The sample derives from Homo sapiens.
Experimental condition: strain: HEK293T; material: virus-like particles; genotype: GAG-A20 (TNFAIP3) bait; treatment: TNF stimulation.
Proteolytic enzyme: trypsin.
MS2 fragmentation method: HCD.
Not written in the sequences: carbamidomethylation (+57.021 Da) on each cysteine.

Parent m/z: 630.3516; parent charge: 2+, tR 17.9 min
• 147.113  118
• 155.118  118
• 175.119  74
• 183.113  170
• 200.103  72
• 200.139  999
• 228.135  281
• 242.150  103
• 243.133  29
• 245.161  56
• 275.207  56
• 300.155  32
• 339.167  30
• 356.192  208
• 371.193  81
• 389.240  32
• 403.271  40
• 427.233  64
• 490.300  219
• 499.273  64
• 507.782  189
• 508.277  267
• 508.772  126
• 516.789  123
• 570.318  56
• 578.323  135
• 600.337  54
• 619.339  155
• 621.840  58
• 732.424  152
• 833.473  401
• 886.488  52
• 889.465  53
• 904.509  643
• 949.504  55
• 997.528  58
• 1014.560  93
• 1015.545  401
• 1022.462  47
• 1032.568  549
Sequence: NIQATLESQKK
Est. probability: 0.99
Lower-ranked matches: none found
Monoisotopic mass: 1258.6881 Da; From protein: Tumor necrosis factor alpha-induced protein 3 (TNFAIP3, P21580); Protein positions: 72-82; Protein's organism: Homo sapiens; Neutral mass: 1258.689 Da; Order taken from the database: N1-I2
Fragment ions: a2 (200.139) | y8 (904.509) | y9 (1032.568) | y7 (833.473) | y9-NH3 (1015.545) | b2 (228.135) | y9-NH3 2+ (508.277) | y4 (490.300) | b3 (356.192) | y9-H2O 2+ (507.782) | y5 (619.339) | y6 (732.424) | y9 2+ (516.789) | y1 (147.113) | int IQ (242.150) | y9-H2O (1014.560) | int QA (200.103) | b4 (427.233) | prec-NH3 2+ (621.840) | y2 (275.207) | y3 (403.271) | b3-NH3 (339.167) | int LE (243.133)